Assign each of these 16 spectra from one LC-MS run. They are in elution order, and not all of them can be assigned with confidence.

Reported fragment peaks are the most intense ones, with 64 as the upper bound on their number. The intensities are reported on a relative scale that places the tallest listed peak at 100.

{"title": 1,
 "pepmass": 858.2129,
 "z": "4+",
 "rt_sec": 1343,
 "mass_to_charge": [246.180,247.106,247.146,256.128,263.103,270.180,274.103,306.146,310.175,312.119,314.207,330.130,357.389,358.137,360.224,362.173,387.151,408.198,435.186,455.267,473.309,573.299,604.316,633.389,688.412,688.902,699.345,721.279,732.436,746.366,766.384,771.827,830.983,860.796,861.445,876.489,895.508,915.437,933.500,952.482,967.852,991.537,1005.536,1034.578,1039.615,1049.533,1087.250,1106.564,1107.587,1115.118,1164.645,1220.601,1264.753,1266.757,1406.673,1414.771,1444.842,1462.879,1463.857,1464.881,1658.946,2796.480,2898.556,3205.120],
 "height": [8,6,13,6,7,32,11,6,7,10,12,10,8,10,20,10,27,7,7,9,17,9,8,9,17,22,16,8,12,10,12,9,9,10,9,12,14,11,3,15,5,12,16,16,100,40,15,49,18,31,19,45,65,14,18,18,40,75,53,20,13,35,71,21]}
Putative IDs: no peptide assigned
Precursor neutral mass: 3428.822 Da

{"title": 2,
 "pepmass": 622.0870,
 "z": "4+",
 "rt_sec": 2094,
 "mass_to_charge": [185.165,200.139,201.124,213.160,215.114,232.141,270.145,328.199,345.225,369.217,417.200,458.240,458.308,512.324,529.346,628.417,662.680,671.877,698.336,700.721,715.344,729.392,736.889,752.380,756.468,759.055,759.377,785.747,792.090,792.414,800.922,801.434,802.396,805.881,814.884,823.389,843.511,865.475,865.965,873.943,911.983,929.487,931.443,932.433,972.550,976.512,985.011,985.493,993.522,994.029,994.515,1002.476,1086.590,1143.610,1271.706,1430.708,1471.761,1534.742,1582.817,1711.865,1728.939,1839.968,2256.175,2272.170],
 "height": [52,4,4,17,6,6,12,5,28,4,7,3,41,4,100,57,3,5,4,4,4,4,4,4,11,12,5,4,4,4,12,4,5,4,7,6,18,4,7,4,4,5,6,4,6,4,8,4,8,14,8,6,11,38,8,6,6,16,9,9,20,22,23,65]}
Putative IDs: no peptide assigned
Precursor neutral mass: 2484.319 Da

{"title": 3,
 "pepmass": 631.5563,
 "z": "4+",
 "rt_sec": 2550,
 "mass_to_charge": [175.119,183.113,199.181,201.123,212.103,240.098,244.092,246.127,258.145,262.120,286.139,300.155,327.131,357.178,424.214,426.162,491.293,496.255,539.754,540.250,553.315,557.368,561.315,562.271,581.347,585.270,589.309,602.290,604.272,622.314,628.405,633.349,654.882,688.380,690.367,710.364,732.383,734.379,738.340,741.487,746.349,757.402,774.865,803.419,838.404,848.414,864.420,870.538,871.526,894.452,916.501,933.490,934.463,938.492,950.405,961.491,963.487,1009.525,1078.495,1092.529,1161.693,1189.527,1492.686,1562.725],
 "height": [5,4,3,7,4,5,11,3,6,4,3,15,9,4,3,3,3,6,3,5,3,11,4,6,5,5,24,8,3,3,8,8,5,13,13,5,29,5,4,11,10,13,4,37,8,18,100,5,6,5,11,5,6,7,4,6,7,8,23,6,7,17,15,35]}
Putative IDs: {"GRVFEVC(+57.02)LAD(+57.02)LQGSEDHSYRK": 0.40, "another sequence or form": 0.60}
Precursor neutral mass: 2522.196 Da
Assignments: 553.315 y_4 | 690.367 y_5 | 1078.495 y_9 | 539.754 y_9^2 | 746.349 y_12^2 | 1562.725 y_13 | 838.404 y_14^2 | 589.309 b_5 | 688.380 b_6 | 848.414 b_7 | 961.491 b_8 | 1189.527 y_10-17 | 561.315 a_5 | 357.178 internal LAD(+57.02)

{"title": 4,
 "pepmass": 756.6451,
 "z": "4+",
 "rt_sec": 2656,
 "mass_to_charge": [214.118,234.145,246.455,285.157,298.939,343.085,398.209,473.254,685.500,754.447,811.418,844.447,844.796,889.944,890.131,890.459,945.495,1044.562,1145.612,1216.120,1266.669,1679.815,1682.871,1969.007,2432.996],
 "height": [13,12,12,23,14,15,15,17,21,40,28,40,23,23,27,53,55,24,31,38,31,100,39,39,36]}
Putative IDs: {"NVAAHVSPAFRVEEGDVVTVGQC(+57.02)RPISK as its M+1 isotope": 0.90}
Molecular formula: C130H212N40O41S | Calculated mass: 3021.5454 Da | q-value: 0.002 | Precursor neutral mass: 3022.551 Da (M+1 peak)
Assignments: 234.145 y_2 | 945.495 y_8 | 473.254 y_8^2 | 1044.562 y_9 | 1145.612 y_10 | 1216.120 y_22^2 | 214.118 b_2 | 285.157 b_3 | 1679.815 b_16 | 889.944 b_17^2

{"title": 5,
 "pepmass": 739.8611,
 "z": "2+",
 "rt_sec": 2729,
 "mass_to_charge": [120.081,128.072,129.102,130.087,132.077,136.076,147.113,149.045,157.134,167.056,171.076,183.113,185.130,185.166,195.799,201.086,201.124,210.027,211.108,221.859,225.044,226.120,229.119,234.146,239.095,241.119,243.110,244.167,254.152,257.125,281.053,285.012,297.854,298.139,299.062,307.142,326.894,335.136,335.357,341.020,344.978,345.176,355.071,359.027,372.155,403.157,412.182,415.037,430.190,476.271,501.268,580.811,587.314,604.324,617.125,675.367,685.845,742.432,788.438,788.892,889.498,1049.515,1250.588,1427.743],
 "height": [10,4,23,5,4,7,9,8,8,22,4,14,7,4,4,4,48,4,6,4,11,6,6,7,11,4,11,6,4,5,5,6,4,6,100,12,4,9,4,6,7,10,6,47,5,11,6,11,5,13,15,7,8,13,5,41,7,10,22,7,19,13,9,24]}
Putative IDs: {"EVSNC(+57.02)TLAQLT(+27.99)SK": 0.80, "EVSNC(+57.02)TLAQLTS(+27.99)K": 0.10}
Precursor neutral mass: 1477.708 Da
Assignments under the best match: 147.113 y_1 | 234.146 y_2 | 476.271 y_4 | 604.324 y_5 | 675.367 y_6 | 788.438 y_7 | 889.498 y_8 | 1049.515 y_9 | 1250.588 y_11 | 229.119 b_2 | 430.190 b_4 | 129.102 y_1-18 | 130.087 y_1-17 | 345.176 y_3-18 | 587.314 y_5-17 | 211.108 b_2-18 | 298.139 b_3-18 | 412.182 b_4-18 | 201.124 a_2

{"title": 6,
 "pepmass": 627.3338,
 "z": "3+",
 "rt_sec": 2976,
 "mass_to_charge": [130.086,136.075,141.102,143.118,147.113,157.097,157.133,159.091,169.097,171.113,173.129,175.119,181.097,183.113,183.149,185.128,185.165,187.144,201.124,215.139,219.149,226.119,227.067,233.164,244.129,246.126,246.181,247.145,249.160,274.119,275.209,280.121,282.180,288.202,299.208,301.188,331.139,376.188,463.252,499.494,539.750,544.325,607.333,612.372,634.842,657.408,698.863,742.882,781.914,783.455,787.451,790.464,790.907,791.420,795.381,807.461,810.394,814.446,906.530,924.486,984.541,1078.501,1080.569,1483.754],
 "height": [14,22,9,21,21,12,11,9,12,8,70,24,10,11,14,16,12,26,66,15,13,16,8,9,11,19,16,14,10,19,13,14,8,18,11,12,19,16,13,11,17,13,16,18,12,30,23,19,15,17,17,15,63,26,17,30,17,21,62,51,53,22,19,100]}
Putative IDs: {"SIVPSGASTGVH(+57.02)EALELR": 0.35, "SIVPSGASTGVHE(+57.02)ALELR": 0.20, "SIVPSGASTGVHEALE(+57.02)LR": 0.15, "another sequence or form": 0.30}
Precursor neutral mass: 1878.980 Da
Assignments under the best match: 175.119 y_1 | 288.202 y_2 | 301.188 y_5^2 | 924.486 y_7 | 634.842 y_11^2 | 698.863 y_13^2 | 1483.754 y_14 | 790.907 y_15^2 | 201.124 b_2 | 183.113 b_2-18 | 282.180 b_3-18 | 173.129 a_2

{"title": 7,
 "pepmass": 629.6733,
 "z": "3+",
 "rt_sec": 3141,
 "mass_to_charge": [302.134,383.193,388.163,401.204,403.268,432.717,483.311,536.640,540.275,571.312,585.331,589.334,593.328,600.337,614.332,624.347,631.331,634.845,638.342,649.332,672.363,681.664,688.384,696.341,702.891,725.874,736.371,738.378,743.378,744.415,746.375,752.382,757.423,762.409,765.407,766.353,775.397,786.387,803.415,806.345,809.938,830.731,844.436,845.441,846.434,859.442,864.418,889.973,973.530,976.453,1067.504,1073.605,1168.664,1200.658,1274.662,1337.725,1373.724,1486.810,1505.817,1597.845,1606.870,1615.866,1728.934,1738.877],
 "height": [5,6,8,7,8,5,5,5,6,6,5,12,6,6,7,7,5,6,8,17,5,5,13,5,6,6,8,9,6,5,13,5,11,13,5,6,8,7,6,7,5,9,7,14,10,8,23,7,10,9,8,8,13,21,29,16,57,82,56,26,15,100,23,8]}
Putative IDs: {"GTIEIVSDVKVVEQD(+57.02)AK": 0.35, "GTIEIVSDVKVVE(+57.02)QDAK": 0.35, "another sequence or form": 0.30}
Precursor neutral mass: 1885.998 Da
Assignments under the best match: 746.375 y_6 | 845.441 y_7 | 973.530 y_8 | 1274.662 y_11 | 1373.724 y_12 | 1486.810 y_13 | 1615.866 y_14 | 1728.934 y_15 | 401.204 b_4 | 1597.845 y_14-18 | 383.193 b_4-18 | 302.134 internal VSD

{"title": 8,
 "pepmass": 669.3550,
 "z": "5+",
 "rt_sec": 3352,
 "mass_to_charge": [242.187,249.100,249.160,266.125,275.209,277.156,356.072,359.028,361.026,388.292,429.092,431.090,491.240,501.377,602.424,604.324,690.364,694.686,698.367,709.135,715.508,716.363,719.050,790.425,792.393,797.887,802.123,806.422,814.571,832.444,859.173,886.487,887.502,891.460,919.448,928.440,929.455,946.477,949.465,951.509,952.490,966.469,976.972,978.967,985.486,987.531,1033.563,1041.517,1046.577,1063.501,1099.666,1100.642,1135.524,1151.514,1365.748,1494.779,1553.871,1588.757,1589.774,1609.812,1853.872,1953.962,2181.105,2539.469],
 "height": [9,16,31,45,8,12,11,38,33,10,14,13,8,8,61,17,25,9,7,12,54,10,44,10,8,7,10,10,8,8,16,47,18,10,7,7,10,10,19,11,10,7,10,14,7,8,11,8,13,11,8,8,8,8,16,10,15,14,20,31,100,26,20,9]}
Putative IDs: {"YIVLASHLGRPN(+0.98)GERNDKYSLAPVATELEK as its M+1 isotope": 0.40, "YIVLASHLGRPNGERN(+0.98)DKYSLAPVATELEK as its M+1 isotope": 0.20, "another sequence or form": 0.40}
Precursor neutral mass: 3341.739 Da (M+1 peak)
Assignments under the best match: 690.364 y_6 | 886.487 y_8 | 277.156 b_2 | 249.160 a_2

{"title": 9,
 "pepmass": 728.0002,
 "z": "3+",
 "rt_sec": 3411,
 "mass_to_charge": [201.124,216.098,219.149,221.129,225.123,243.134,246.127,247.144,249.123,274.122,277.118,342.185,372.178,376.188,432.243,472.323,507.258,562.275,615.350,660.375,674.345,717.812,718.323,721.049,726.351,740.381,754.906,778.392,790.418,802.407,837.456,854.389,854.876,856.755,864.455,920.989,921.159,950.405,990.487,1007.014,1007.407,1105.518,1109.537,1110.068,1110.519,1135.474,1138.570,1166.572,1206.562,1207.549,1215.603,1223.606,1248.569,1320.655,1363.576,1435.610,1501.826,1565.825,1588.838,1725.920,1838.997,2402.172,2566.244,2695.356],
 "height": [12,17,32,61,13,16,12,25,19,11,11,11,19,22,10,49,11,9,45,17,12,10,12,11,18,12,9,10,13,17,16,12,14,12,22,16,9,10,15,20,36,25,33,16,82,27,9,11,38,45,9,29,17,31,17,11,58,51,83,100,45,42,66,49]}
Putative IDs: {"VFEVC(+57.02)LADLQGSED(+57.02)HSYR": 0.20, "VFEVC(+57.02)LADLQGSE(+57.02)DHSYR": 0.15, "another sequence or form": 0.65}
Precursor neutral mass: 2180.979 Da
Assignments under the best match: 562.275 y_4 | 950.405 y_7 | 1007.407 y_8 | 1135.474 y_9 | 1248.569 y_10 | 1363.576 y_11 | 717.812 y_12^2 | 854.389 y_14^2 | 247.144 b_2 | 376.188 b_3 | 219.149 a_2

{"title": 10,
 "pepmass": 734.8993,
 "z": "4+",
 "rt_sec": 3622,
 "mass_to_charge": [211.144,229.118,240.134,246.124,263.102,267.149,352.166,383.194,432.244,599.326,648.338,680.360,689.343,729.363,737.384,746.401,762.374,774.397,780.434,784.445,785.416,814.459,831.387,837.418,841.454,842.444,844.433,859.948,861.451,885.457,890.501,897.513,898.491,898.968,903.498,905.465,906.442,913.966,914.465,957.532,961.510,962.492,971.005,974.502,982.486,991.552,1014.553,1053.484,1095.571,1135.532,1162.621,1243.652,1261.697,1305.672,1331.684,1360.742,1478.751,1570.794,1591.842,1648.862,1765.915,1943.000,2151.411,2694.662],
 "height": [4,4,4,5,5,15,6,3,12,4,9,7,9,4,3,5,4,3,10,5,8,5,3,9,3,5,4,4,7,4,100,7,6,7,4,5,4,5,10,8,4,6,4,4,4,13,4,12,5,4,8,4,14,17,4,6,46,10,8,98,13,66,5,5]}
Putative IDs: {"SKTVH(+57.02)GIPIGDVVESQQITPIFTPSTK": 0.20, "SK(+57.02)TVHGIPIGDVVESQQITPIFTPSTK": 0.10, "(+57.02)-SKTVHGIPIGDVVESQQITPIFTPSTK": 0.05, "another sequence or form": 0.65}
Precursor neutral mass: 2935.568 Da
Assignments under the best match: 432.244 y_4 | 267.149 y_5^2 | 680.360 y_6 | 890.501 y_8 | 991.552 y_9 | 780.434 b_7 | 1162.621 b_11 | 1261.697 b_12 | 1360.742 b_13 | 974.502 y_9-17 | 844.433 b_16-17^2 | 383.194 internal PIGD

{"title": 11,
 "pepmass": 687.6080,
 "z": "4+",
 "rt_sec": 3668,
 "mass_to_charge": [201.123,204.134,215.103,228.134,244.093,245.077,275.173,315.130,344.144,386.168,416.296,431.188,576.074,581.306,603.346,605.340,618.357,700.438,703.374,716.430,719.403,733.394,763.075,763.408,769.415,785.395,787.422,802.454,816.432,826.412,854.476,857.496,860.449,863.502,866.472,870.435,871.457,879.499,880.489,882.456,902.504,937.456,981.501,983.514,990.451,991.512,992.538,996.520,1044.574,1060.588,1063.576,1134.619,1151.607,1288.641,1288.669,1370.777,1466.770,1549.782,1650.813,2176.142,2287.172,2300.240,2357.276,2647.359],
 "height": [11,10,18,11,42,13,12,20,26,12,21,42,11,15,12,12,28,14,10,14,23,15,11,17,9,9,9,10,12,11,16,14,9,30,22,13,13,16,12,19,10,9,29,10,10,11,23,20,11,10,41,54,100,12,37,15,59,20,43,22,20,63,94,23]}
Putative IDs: {"VDEVQGKNLLTNFHGLDFTSDKLR as its M+1 isotope": 0.90, "VDEVQGKNLLTN(+0.98)FHGLDFTSDKLR": 0.05}
Molecular formula: C121H192N34O39 | Calculated mass: 2745.4086 Da | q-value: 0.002 | Precursor neutral mass: 2746.403 Da (M+1 peak)
Assignments under the best match: 416.296 y_3 | 618.357 y_5 | 719.403 y_6 | 866.472 y_7 | 981.501 y_8 | 1151.607 y_10 | 1288.669 y_11 | 1549.782 y_13 | 1650.813 y_14 | 882.456 y_15^2 | 2176.142 y_19 | 2647.359 y_23 | 215.103 b_2 | 344.144 b_3 | 870.435 b_8 | 983.514 b_9 | 2287.172 y_20-17

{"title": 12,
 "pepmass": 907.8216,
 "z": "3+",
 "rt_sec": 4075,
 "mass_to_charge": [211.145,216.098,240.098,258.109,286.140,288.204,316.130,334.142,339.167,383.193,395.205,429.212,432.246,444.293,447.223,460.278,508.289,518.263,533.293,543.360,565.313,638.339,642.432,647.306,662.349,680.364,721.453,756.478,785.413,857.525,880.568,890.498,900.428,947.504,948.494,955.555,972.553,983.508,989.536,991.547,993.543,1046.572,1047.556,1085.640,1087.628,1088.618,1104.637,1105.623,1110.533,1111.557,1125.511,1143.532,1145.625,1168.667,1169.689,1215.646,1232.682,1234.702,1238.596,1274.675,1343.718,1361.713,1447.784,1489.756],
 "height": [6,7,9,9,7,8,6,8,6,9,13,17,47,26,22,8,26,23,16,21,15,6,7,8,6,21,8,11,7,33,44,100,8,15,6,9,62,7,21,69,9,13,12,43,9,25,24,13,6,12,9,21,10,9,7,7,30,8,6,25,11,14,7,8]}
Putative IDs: {"TVH(+57.02)GIPIGDVVESQQITPIFTPSTK": 0.45, "TVHGIPIGD(+57.02)VVESQQITPIFTPSTK": 0.25, "another sequence or form": 0.30}
Precursor neutral mass: 2720.443 Da
Assignments under the best match: 432.246 y_4 | 533.293 y_5 | 680.364 y_6 | 890.498 y_8 | 991.547 y_9 | 1104.637 y_10 | 1232.682 y_11 | 1447.784 y_13 | 395.205 b_3 | 565.313 b_5 | 947.504 b_9 | 1046.572 b_10 | 1145.625 b_11 | 1274.675 b_12 | 1361.713 b_13 | 1489.756 b_14 | 662.349 y_6-18 | 1215.646 y_11-17 | 1343.718 b_13-18 | 211.145 internal IP | 216.098 internal SQ | 286.140 internal IGD | 383.193 internal PIGD

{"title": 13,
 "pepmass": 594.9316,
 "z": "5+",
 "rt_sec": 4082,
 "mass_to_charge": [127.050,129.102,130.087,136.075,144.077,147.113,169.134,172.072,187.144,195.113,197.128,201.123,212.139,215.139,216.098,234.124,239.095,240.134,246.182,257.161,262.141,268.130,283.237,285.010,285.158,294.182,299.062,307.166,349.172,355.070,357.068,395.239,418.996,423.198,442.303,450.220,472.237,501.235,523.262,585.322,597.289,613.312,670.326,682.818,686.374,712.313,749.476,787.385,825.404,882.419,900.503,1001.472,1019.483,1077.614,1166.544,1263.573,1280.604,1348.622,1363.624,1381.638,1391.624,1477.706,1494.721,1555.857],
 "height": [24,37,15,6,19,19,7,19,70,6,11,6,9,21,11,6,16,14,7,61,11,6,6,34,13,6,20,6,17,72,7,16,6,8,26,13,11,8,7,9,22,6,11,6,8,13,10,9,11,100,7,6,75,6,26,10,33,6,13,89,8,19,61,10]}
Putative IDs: {"TLTIIKDDITLSTPLHMAAAN(+0.98)GHLPVVK": 0.80, "another sequence or form": 0.20}
Precursor neutral mass: 2969.622 Da
Assignments: 147.113 y_1 | 246.182 y_2 | 442.303 y_4 | 749.476 y_7 | 1077.614 y_11 | 1555.857 y_15 | 215.139 b_2 | 900.503 b_8 | 129.102 y_1-18 | 130.087 y_1-17 | 197.128 b_2-18 | 187.144 a_2

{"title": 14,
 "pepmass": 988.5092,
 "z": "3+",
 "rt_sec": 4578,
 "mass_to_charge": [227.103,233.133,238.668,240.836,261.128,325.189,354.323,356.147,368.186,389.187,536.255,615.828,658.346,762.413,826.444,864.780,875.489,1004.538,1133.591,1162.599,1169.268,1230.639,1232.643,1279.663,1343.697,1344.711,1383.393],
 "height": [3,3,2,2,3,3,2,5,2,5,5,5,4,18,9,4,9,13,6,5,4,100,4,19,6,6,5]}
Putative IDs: {"M(+15.99)IQFIIDKLNEEELPEEISSQSVVR as its M+1 isotope": 0.90}
Molecular formula: C129H212N32O45S | Calculated mass: 2961.5005 Da | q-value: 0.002 | Precursor neutral mass: 2962.506 Da (M+1 peak)
Assignments: 875.489 y_8 | 1004.538 y_9 | 1133.591 y_10 | 1230.639 y_11 | 615.828 y_11^2 | 1343.697 y_12 | 261.128 b_2 | 389.187 b_3 | 536.255 b_4 | 762.413 b_6 | 658.346 y_6-17 | 325.189 b_3-64 | 1344.711 b_11-17 | 233.133 a_2 | 227.103 internal PE | 356.147 internal PEE

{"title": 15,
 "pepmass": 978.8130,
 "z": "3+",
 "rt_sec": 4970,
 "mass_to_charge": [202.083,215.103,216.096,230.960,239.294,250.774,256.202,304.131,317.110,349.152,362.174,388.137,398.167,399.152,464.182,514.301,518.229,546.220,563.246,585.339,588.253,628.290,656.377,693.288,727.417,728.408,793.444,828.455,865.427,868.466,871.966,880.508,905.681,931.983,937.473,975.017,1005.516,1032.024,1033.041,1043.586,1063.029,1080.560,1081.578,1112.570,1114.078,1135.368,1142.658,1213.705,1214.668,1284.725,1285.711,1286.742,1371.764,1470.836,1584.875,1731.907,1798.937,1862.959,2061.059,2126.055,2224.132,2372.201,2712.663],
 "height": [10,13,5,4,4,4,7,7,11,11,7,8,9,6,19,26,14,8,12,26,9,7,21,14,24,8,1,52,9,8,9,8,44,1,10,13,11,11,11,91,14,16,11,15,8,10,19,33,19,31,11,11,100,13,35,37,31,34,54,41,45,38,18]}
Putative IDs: {"VDSNFFVDFMM(+15.99)GGVSAAVSKTAAAPIER as its M+1 isotope": 0.75, "VDSNFFVDFM(+15.99)MGGVSAAVSKTAAAPIER as its M+1 isotope": 0.20}
Precursor neutral mass: 2933.417 Da (M+1 peak)
Assignments under the best match: 514.301 y_4 | 585.339 y_5 | 656.377 y_6 | 727.417 y_7 | 828.455 y_8 | 1043.586 y_10 | 1142.658 y_11 | 1213.705 y_12 | 1284.725 y_13 | 1371.764 y_14 | 1470.836 y_15 | 1584.875 y_17 | 1731.907 y_18 | 1862.959 y_19 | 931.983 y_19^2 | 1005.516 y_20^2 | 1063.029 y_21^2 | 2224.132 y_22 | 1112.570 y_22^2 | 215.103 b_2 | 563.246 b_5 | 2061.059 y_21-64 | 1080.560 y_22-64^2 | 398.167 b_4-18 | 399.152 b_4-17 | 546.220 b_5-17 | 693.288 b_6-17 | 202.083 internal SN | 317.110 internal DSN | 349.152 internal SNF | 362.174 internal FVD | 464.182 internal DSNF

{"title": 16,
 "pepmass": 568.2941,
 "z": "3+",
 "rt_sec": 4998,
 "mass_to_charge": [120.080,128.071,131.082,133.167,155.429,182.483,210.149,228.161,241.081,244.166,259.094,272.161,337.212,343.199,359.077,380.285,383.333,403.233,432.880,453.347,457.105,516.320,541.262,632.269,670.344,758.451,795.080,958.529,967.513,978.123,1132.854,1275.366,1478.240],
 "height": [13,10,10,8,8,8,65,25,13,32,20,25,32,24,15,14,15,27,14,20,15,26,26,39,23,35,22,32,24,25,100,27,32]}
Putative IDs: {"(+57.02)-TIAEC(+57.02)LAEELINAAK": 0.75, "another sequence or form": 0.25}
Precursor neutral mass: 1701.860 Da
Assignments: 403.233 y_4 | 516.320 y_5 | 758.451 y_7 | 958.529 y_9 | 272.161 b_2 | 343.199 b_3 | 632.269 b_5 | 131.082 a_1 | 244.166 a_2

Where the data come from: Organism: Candida albicans. The study develops mass spectrometry and bioinformatics pipelines to detect low-level amino acid misincorporation across the Candida albicans proteome. It compares a wild-type strain with an engineered strain that misincorporates leucine at high levels at CUG codons. Each lysate was split into 8 gel fractions, and the fractions were reinjected using exclusion lists. Conditions of this sample: strain: T0; genotype: wild type; material: cells; medium: YPD; time: exponential phase (OD 1.0-1.5). The proteins underwent trypsin digestion. For these measurements the instrument was Q Exactive.